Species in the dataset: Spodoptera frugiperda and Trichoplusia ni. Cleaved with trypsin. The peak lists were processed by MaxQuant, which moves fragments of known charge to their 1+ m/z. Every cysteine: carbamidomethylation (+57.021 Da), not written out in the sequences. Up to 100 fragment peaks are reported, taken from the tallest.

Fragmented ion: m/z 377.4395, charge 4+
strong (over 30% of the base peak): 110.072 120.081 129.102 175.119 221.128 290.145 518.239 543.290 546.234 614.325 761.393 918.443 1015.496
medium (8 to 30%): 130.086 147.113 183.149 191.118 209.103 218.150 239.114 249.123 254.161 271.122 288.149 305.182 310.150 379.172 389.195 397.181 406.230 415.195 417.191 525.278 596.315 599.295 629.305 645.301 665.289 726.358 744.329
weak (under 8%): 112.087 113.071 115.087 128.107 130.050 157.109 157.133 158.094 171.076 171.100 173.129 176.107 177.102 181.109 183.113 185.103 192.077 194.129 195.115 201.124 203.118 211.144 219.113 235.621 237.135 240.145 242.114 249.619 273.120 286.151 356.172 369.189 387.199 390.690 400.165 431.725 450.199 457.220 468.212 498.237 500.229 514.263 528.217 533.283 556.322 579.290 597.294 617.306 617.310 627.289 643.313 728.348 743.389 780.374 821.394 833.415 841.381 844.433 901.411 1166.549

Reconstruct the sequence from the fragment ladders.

The precursor is at m/z 377.4395, its charge is 4+, and its neutral mass is 1505.729 Da.

y series, C-terminal end first, starting from the mass of water plus a proton (19.018):
y1 147.113: +128.095 = K
y2 218.150: +71.037 = A
y3 305.182: +87.032 = S
y4 406.230: +101.048 = T
y5 543.290: +137.060 = H
y6 614.325: +71.035 = A
y7 761.393: +147.068 = F
Spacing between the final y ion and MH+: 745.34 = a gap, left open

b ladder, read from the N-terminal end, beginning with a proton (1.007):
b2 288.149: +287.142 = a gap that may be M + R, or T + W (this step gives no order)
b3 417.191: +129.042 = E
b4 546.234: +129.043 = E
b5 645.301: +99.067 = V

Given the precursor mass, the b ion at 645.301 and the y ion at 761.393 break bonds that are 101.05 apart: T

The steps fix <gap 287.142>EEVTFAHTSAK, where a mass stands for residues that they leave open.

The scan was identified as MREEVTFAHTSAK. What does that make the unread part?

287.142 Da is MR, whose residues add up to 287.142.
Calculated mass 1505.730 Da; observed 1505.729 Da.

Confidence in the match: high
Fragment annotation: imm(H) 110.072, imm(R-NH3) 112.087, imm(F) 120.081, y1-H2O 129.102, y1-NH3 130.086, y1 147.113, internal AH-CO 181.109, internal FA-CO 191.118, y2-NH3 201.124, internal AH 209.103, y2 218.150, internal FA 219.113, internal TF-CO 221.128, internal HT 239.114, internal TF 249.123, b2-NH3 271.122, internal RE 286.151, b2 288.149, y3 305.182, internal AHT 310.150, internal FAH 356.172, a3 389.195, internal AHTS 397.181, b3-NH3 400.165, y4 406.230, internal REE 415.195, b3 417.191, y8 2+ 431.725, internal TFAH 457.220, internal REEV 514.263, a4 518.239, y5-H2O 525.278, y5 543.290, b4 546.234, y6-H2O 596.315, y6-NH3 597.294, y6 614.325, a5 617.306, b5-H2O 627.289, b5 645.301, y7-H2O 743.389, y7 761.393, y8-H2O 844.433